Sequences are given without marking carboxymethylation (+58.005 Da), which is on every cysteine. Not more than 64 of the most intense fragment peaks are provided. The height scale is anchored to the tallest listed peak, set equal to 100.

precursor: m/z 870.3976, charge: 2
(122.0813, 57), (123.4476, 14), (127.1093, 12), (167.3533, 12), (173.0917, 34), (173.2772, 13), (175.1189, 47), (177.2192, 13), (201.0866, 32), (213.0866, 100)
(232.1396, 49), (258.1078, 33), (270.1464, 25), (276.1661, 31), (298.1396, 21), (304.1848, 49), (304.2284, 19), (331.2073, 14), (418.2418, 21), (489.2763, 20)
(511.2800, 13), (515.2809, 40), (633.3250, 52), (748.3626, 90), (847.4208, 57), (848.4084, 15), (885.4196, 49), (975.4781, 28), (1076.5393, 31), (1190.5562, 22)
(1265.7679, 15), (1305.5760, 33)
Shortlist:
- VSTM[Oxidation]DNTQVDGSASVGR [99%]
PTMs: oxidation on M4
Formula: C67H114N22O30S
Monoisotopic mass: 1738.7792 Da
Error: +0.8 ppm
Share of listed intensity explained: 43%
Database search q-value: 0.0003
Protein: Erythrocyte membrane protein band 4.1 like 1 (EPB41L1, F7GAZ8)
Order taken from the database: V1-D5, G11-S12
Fragment assignments: 175.1189: y1, 232.1396: y2, 270.1464: b3-H2O, 331.2073: y3, 418.2418: y4, 489.2763: y5, 633.3250: y7, 748.3626: y8, 847.4208: y9, 975.4781: y10, 1076.5393: y11, 1190.5562: y12

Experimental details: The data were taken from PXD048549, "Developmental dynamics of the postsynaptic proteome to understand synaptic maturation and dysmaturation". The study covers Callithrix jacchus and Mus musculus. Recorded for this sample: health: normal; time: adult; extract: postsynaptic density fraction. Digestion was done with trypsin. The mass spectrometer used was Q Exactive HF-X, with HCD as the fragmentation method.